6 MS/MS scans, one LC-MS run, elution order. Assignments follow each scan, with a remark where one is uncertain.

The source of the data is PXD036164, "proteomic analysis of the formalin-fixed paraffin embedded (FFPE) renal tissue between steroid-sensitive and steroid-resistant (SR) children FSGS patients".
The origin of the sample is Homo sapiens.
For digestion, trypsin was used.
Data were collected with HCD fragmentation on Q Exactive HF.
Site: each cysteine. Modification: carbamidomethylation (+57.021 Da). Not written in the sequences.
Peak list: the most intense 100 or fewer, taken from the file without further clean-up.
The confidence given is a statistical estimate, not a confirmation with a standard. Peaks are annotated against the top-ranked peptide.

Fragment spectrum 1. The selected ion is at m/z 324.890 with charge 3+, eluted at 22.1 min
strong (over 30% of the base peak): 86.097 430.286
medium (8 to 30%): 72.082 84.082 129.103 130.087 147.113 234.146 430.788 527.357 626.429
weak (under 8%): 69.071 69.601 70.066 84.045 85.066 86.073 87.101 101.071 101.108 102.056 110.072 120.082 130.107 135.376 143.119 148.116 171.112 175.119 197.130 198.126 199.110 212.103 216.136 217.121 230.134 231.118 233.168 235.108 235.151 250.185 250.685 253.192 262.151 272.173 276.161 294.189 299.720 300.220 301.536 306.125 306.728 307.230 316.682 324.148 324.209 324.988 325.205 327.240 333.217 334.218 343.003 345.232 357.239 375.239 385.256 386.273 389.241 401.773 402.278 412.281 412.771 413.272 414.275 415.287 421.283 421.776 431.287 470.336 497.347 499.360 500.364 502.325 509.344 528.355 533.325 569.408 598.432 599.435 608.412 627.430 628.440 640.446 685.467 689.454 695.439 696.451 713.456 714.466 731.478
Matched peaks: 72.082 (immonium V), 84.082 (immonium K-NH3), 86.097 (immonium L/I), 87.101 (immonium L/I 13C), 101.108 (immonium K), 129.103 (y1-H2O), 130.087 (y1-NH3), 130.107 (y1-H2O 13C), 143.119 (a2), 147.113 (y1), 148.116 (y1 13C), 171.112 (b2), 216.136 (y2-H2O), 217.121 (y2-NH3), 234.146 (y2), 235.151 (y2 13C), 327.240 (internal GLK(me2)), 333.217 (y3), 334.218 (y3 13C), 345.232 (y6(2+)), 401.773 (y7(2+)), 402.278 (y7(2+) 13C), 414.275 (internal GLK(me2)S), 421.283 (y8-H2O(2+)), 421.776 (y8-NH3(2+)), 430.286 (y8(2+)), 430.788 (y8(2+) 13C), 431.287 (y8(2+) 13C2), 470.336 (internal LK(me2)SL), 499.360 (a5), 500.364 (a5 13C), 509.344 (b5-H2O), 527.357 (b5), 640.446 (b6), 689.454 (y6)
ID: LGLK(me2)SLVSK (55%); else LGIK(me2)SLVSK (30%)

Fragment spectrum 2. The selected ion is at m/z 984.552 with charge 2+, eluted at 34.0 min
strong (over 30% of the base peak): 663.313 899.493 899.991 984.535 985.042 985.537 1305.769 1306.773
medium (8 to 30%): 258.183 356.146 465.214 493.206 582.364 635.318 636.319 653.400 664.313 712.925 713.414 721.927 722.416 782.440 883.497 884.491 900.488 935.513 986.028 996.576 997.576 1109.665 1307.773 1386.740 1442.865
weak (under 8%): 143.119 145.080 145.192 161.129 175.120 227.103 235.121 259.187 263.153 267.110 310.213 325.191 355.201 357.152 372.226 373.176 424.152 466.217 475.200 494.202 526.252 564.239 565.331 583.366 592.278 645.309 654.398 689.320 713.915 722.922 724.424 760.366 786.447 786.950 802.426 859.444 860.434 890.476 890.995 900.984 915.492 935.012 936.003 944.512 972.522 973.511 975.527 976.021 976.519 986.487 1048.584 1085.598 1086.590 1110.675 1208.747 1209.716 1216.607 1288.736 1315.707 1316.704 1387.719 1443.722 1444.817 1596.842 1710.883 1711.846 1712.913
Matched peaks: none made
ID: not identified

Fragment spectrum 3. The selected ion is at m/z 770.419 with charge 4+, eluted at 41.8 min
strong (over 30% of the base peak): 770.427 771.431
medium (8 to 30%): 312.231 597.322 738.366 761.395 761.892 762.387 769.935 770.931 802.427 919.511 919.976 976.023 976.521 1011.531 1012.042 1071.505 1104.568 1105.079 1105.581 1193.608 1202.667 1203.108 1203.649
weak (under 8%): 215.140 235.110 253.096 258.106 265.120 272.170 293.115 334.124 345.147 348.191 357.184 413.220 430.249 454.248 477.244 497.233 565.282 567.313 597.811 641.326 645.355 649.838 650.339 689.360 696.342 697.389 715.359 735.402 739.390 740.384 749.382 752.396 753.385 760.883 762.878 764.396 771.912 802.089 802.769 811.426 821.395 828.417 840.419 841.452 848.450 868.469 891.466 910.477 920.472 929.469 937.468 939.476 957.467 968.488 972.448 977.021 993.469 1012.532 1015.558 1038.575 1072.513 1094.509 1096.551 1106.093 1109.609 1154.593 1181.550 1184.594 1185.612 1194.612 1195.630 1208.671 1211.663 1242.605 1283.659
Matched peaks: 312.231 (b3), 413.220 (y3), 641.326 (y5), 802.089 (y22(3+)), 802.427 (y22(3+) 13C), 802.769 (y22(3+) 13C2), 840.419 (y7), 910.477 (y17-H2O(2+)), 968.488 (y8), 976.023 (y18(2+)), 976.521 (y18(2+) 13C), 977.021 (y18(2+) 13C2), 1011.531 (y19(2+)), 1096.551 (y9), 1104.568 (y20(2+)), 1105.079 (y20(2+) 13C), 1105.581 (y20(2+) 13C2), 1193.608 (y10), 1194.612 (y10 13C)
ID: VVLAYEPVWAIGTGK(me2)TATPQQAQEVHEK (35%)

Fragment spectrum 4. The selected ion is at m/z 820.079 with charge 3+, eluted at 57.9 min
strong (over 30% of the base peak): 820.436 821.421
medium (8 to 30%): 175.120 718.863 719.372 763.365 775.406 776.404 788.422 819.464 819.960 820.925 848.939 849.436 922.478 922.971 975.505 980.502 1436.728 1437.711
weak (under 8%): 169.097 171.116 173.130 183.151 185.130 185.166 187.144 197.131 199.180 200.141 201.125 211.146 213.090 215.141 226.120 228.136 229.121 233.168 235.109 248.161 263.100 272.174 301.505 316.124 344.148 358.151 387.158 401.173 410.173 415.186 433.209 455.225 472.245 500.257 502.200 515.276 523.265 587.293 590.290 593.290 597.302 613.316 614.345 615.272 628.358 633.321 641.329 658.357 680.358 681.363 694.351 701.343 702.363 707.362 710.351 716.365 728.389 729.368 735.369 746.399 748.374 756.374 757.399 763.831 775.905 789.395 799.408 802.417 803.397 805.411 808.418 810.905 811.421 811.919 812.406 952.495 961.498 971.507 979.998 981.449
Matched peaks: 248.161 (y2), 387.158 (b4), 615.272 (b6), 680.358 (y6), 681.363 (y6 13C), 710.351 (y13-NH3(2+)), 718.863 (y13(2+)), 775.406 (y14(2+)), 775.905 (y14(2+) 13C), 776.404 (y14(2+) 13C2), 848.939 (y15(2+)), 849.436 (y15(2+) 13C), 922.478 (y16(2+)), 979.998 (y17(2+)), 980.502 (y17(2+) 13C), 1436.728 (y13)
ID: GVDDLDFFIGDEAIDK(me2)PTYATK (35%)

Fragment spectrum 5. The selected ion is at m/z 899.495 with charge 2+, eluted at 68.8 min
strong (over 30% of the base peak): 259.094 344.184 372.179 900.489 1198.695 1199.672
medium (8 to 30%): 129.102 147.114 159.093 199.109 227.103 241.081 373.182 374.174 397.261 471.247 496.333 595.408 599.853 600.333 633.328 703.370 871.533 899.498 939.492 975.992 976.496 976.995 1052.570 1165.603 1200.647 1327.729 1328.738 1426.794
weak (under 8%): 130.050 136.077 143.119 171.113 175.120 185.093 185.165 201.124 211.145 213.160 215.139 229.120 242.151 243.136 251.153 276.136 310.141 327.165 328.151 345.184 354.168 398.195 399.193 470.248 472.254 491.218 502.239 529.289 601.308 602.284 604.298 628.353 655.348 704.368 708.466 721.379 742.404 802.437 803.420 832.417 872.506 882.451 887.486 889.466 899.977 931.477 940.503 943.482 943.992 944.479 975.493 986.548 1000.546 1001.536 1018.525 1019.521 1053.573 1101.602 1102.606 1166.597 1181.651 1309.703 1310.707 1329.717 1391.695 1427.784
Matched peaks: 129.102 (y1-H2O), 130.050 (b1), 136.077 (immonium Y), 147.114 (y1), 171.113 (internal PT-CO), 185.165 (internal LV-CO), 199.109 (internal PT), 201.124 (internal VE-CO), 213.160 (internal LV), 215.139 (internal EL-CO), 227.103 (internal EP), 229.120 (internal VE), 241.081 (b2-H2O), 243.136 (internal EL), 251.153 (internal HL), 259.094 (b2), 310.141 (internal EPT-H2O), 328.151 (internal EPT), 344.184 (a3), 345.184 (a3 13C), 354.168 (b3-H2O), 372.179 (b3), 373.182 (b3 13C), 397.261 (y3), 471.247 (b4), 472.254 (b4 13C), 491.218 (internal PTEY), 496.333 (y4), 599.853 (y10(2+)), 604.298 (internal PTEYL), 655.348 (y11-H2O(2+)), 703.370 (internal PTEYLV), 704.368 (internal PTEYLV 13C), 708.466 (y6), 871.533 (y7), 1181.651 (y10-NH3), 1198.695 (y10), 1309.703 (y11-H2O), 1310.707 (y11-H2O 13C), 1327.729 (y11), 1328.738 (y11 13C), 1426.794 (y12)
ID: (fo)-TELVEPTEYLVVHLK (85%)
Monoisotopic mass: 1796.9560 Da | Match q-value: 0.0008 | From protein: Aminopeptidase N (ANPEP, P15144) | Protein positions: 153-167

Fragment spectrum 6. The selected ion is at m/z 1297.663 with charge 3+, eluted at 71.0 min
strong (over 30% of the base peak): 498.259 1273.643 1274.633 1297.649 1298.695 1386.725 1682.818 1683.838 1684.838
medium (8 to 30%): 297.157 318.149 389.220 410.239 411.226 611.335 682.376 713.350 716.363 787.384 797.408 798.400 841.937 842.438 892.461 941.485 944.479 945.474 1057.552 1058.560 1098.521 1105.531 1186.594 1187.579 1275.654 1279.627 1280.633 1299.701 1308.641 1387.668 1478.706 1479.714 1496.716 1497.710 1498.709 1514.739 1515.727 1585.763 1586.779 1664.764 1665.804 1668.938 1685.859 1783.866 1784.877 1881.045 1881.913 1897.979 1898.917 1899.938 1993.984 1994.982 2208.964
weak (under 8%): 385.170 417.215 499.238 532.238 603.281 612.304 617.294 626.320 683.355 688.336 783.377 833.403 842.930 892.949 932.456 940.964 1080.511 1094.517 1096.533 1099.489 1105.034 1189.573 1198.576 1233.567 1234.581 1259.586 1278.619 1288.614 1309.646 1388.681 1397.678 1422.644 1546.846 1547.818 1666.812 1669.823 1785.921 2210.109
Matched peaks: none made
ID: no reliable match